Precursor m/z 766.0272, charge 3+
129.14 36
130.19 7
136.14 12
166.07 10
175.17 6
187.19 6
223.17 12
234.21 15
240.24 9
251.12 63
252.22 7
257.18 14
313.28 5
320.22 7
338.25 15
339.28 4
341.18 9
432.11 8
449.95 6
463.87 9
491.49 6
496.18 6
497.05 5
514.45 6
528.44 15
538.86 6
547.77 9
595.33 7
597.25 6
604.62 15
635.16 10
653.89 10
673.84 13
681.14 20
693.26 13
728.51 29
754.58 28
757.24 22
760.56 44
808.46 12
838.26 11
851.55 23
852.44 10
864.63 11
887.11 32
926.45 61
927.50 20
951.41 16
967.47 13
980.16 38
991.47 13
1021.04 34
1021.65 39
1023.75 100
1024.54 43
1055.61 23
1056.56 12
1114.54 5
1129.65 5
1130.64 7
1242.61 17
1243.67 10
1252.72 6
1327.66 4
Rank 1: LHSWASGPDYQKPTMGSMFR
Posterior probability: 0.99
Mods: none; Molecular formula: C102H150N28O29S2; Error: +1.4 ppm; Backbone bonds with an ion: 10 of 19; Observed mass: 2295.060 Da; Order taken from the database: L1-H2, S6-D9, P13-M15, G16-F19
Matched peaks: {"136.14": "imm. Y", "175.17": "y1", "223.17": "a2", "234.21": "b2-NH3", "251.12": "b2", "320.22": "b3-H2O", "338.25": "b3", "463.87": "y8²⁺", "595.33": "b5", "597.25": "y5", "653.89": "y17³⁺", "728.51": "y6 or y19³⁺", "851.55": "y15²⁺", "887.11": "y16²⁺", "926.45": "y8", "927.50": "y8 isotope", "951.41": "b9", "980.16": "y17²⁺", "1023.75": "y18²⁺", "1114.54": "b10", "1242.61": "b11", "1243.67": "b11 isotope", "1327.66": "y11-H2O"}

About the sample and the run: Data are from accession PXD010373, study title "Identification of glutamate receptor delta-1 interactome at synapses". Organism: Mus musculus. The study maps proteins that bind the glutamate receptor delta-1 (GluD1) at developing synapses, to explain how it organises inhibitory synapses. GluD1 was immunoprecipitated from synaptic membrane fractions of postnatal day 15 mouse brains in three independent replicates, each compared with a control pull-down using total rabbit IgG. The peptides result from digestion with trypsin. Run on Orbitrap Fusion Lumos, fragmented with HCD. Fragment m/z values are accurate only to about 0.5.